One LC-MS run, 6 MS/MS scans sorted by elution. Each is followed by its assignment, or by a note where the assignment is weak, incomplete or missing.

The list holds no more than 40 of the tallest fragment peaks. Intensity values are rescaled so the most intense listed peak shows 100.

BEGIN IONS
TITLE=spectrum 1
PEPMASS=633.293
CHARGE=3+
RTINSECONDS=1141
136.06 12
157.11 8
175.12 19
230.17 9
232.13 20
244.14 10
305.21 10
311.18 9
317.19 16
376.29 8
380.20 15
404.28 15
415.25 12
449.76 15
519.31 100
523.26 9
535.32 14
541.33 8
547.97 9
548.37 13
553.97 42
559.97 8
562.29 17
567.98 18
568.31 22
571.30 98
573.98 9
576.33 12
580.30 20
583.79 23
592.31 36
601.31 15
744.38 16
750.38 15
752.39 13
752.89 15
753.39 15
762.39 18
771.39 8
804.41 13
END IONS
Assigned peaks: 157.11 -> y1-H2O, 175.12 -> y1, 244.14 -> y2-H3PO4, 305.21 -> whole tag, 311.18 -> int GPR, 376.29 -> a1, 404.28 -> b1, 415.25 -> b5²⁺, 449.76 -> b6-H3PO4²⁺, 519.31 -> b2, 576.33 -> b3, 804.41 -> y7-H3PO4
Rank 1: (tmtpro)-VDGPRS(ph)PSYGRS(ph)R (prob. 0.80); (tmtpro)-VDGPRS(ph)PS(ph)YGRSR (prob. 0.10)
Protein: Serine/arginine-rich splicing factor 1 (Srsf1, Q6PDM2)
Organism: Mus musculus
Measured neutral mass: 1896.857 Da

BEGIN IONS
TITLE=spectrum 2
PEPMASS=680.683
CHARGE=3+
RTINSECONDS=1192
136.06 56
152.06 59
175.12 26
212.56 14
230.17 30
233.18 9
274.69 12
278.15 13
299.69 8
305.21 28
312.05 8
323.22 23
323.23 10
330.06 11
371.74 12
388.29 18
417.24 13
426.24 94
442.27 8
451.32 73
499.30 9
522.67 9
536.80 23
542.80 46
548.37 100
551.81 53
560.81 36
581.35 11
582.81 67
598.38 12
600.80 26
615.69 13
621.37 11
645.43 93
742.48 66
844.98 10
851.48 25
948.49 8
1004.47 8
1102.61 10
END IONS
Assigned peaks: 274.69 -> y2²⁺, 299.69 -> b2²⁺, 305.21 -> whole tag, 323.22 -> y3²⁺, 371.74 -> y4²⁺, 426.24 -> b5-H3PO4²⁺, 442.27 -> b1, 451.32 -> y1, 548.37 -> y2, 581.35 -> b2-NH3, 598.38 -> b2, 600.80 -> b8-H3PO4²⁺, 645.43 -> y3, 742.48 -> y4, 851.48 -> b5-H3PO4
Rank 1: (tmtpro)-HRPSS(ph)PAT(ph)PPPK(tmtpro) (prob. 0.90); (tmtpro)-HRPS(ph)SPAT(ph)PPPK(tmtpro) (prob. 0.05)
Modifications: a TMTpro tag on the N-terminus, phosphorylation on S5, phosphorylation on T8 and a TMTpro tag on K12
Elemental formula: C72[13C]14H142N20[15N]4O28P2
Protein: Serine/arginine repetitive matrix protein 1 (Srrm1, Q52KI8)
Organism: Mus musculus
Measured neutral mass: 2039.027 Da

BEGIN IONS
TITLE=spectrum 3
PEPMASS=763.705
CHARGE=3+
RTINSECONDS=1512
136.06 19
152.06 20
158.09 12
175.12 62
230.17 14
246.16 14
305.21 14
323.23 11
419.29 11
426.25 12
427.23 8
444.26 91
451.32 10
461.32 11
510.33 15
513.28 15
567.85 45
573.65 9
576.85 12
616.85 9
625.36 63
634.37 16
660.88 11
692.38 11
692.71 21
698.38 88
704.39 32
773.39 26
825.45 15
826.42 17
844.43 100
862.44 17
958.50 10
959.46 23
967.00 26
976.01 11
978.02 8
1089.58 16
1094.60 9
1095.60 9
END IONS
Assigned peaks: 158.09 -> y1-NH3, 175.12 -> y1, 246.16 -> y2, 305.21 -> whole tag, 426.25 -> y4-H2O, 427.23 -> y4-NH3, 444.26 -> y4, 461.32 -> b1, 510.33 -> b4-H3PO4²⁺, 513.28 -> y5-H3PO4, 567.85 -> b5-H3PO4²⁺, 625.36 -> b6-H3PO4²⁺, 660.88 -> b7-H3PO4²⁺, 773.39 -> y7-H3PO4, 844.43 -> y8-H3PO4, 959.46 -> y9-H3PO4
Rank 1: (tmtpro)-RK(tmtpro)GS(ph)DDAPYS(ph)PTAR (prob. 0.99)
Modifications: a TMTpro tag on the N-terminus, a TMTpro tag on K2, phosphorylation on S4 and phosphorylation on S10
Elemental formula: C79[13C]14H153N23[15N]4O35P2
Protein: Lysine-specific demethylase PHF2 (Phf2, Q9WTU0)
Organism: Mus musculus
Measured neutral mass: 2288.093 Da

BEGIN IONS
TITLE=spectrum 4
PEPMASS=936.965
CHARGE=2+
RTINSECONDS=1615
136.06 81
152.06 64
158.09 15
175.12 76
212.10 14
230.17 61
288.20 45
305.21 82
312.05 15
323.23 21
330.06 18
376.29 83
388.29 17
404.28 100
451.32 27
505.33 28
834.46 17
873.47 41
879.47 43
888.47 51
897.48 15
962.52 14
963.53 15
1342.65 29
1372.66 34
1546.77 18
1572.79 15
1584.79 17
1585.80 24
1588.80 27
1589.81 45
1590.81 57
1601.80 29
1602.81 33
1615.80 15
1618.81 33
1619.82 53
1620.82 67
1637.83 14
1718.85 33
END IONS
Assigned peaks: 158.09 -> y1-NH3, 175.12 -> y1, 288.20 -> y2, 305.21 -> whole tag, 376.29 -> a1, 404.28 -> b1, 505.33 -> b2, 834.46 -> b6, 962.52 -> b7, 963.53 -> b7 isotope
Rank 1: (tmtpro)-VTTGGNQTGPNSS(ph)IR (prob. 0.70); (tmtpro)-VTTGGNQTGPNS(ph)SIR (prob. 0.15); (tmtpro)-VTTGGNQT(ph)GPNSSIR (prob. 0.05)
Protein: Mitochondrial antiviral-signaling protein (Mavs, Q8VCF0)
Organism: Mus musculus
Measured neutral mass: 1871.915 Da

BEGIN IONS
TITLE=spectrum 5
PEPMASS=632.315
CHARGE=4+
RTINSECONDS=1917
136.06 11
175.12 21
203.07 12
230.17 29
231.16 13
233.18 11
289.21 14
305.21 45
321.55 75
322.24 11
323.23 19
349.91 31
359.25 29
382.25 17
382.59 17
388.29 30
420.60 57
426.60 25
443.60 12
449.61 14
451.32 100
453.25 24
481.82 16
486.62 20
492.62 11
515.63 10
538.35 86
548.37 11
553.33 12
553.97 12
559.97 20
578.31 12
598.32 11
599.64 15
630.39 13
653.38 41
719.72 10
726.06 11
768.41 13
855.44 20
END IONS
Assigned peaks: 231.16 -> b1²⁺, 305.21 -> whole tag, 451.32 -> y1, 481.82 -> b3-H3PO4²⁺, 538.35 -> y2, 653.38 -> y3, 768.41 -> y4, 855.44 -> y5
Rank 1: (tmtpro)-RK(tmtpro)S(ph)LS(ph)DSESDDSK(tmtpro) (prob. 0.55); (tmtpro)-RK(tmtpro)S(ph)LSDS(ph)ESDDSK(tmtpro) (prob. 0.35)
Protein: Chromobox protein homolog 3 (Cbx3, P23198)
Organism: Mus musculus
Measured neutral mass: 2525.231 Da

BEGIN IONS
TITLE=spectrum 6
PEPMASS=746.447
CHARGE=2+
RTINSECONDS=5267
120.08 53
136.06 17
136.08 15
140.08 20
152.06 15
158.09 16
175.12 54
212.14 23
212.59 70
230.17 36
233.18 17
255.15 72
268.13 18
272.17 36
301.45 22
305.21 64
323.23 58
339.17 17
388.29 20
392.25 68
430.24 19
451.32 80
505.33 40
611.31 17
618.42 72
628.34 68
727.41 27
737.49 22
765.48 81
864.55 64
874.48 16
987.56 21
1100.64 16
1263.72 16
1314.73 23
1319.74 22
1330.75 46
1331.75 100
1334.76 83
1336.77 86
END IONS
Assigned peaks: 120.08 -> imm(F), 158.09 -> y1-NH3, 175.12 -> y1, 255.15 -> y2-NH3, 272.17 -> y2, 305.21 -> whole tag, 392.25 -> b1, 430.24 -> y4, 505.33 -> b2, 611.31 -> y6-NH3, 618.42 -> b3, 628.34 -> y6, 727.41 -> y7, 737.49 -> a4, 765.48 -> b4, 864.55 -> b5, 874.48 -> y8, 987.56 -> y9, 1100.64 -> y10
Rank 1: (tmtpro)-SILFVPTSAPR (prob. 0.99)
Modifications: a TMTpro tag on the N-terminus
Elemental formula: C63[13C]7H115N15[15N]2O18
Protein: Endoplasmin (Hsp90b1, P08113)
Organism: Mus musculus
Measured neutral mass: 1490.879 Da

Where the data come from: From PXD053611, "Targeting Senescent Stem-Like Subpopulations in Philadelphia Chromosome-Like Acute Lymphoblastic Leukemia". Sampled organism(s): Mus musculus. Cells were lysed, digested, desalted and labelled with TMT16, then pooled. The pool was separated by high-pH HPLC into 40 fractions concatenated to 20. Phosphopeptides were enriched with TiO2 and analysed on a Q Exactive HF. Recorded for this sample: run type: fraction series; material: leukemia cells from xenograft; health: CRLF2-rearranged Ph-like B-cell acute lymphoblastic leukemia; treatment: ruxolitinib in vivo; extract: TiO2 phosphopeptide enrichment; mixed channels: ruxolitinib 0, 3, 7, 28, 56 days in two xenograft models; fraction: 10. Digestion of the proteins employed trypsin. Fragment spectra were generated by HCD and measured on Q Exactive HF.